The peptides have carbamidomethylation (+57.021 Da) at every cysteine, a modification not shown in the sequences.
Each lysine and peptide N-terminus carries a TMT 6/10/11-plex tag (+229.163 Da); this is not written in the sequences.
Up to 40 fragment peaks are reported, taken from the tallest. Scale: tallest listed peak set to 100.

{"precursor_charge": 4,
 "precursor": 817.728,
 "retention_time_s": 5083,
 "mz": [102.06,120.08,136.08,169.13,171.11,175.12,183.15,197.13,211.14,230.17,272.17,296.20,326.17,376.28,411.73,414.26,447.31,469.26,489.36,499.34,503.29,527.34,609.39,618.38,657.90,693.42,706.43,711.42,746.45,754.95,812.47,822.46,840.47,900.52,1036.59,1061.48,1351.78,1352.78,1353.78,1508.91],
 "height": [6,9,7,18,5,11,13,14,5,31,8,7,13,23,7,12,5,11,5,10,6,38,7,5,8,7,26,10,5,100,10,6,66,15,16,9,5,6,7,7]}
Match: PSLPSEPVVALDPIDPPGKPEVISVTR
How sure: fairly confident, 90%
Mods: only the fixed ones
Formula: C143[13C]8H249N33[15N]2O44
Monoisotopic mass: 3266.8532 Da
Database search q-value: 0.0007
From protein: Titin (Ttn, A2ASS6)
Position in protein: 22050-22076
Species: Mus musculus
Precursor neutral mass: 3266.883 Da
Order not fixed by the main ion series: P1-S2, P4-S5, P7-V8, V9-I14, G18-K19, P20-T26
Peak identities:
Imm-E: 102.06
int(PV-CO): 169.13
int(VA): 171.11
y1: 175.12
int(LP-CO): 183.15
int(PV): 197.13
int(LP): 211.14
intact tag: 230.17
int(PVV): 296.20
int(EPV): 326.17
b2: 414.26
a3: 499.34
b3: 527.34
int(PPGK): 609.39
y10^2: 657.90
b5-H2O: 693.42
y11^2: 706.43
b5: 711.42
y12^2: 754.95
y13^2: 812.47
b6-H2O: 822.46
b6: 840.47
y8: 900.52
b8: 1036.59
y12: 1508.91

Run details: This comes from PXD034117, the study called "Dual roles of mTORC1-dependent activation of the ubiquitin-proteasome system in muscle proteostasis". The sample is from Mus musculus. Sample conditions: material: skeletal muscle. Protease used: trypsin. Data were collected on Q Exactive HF.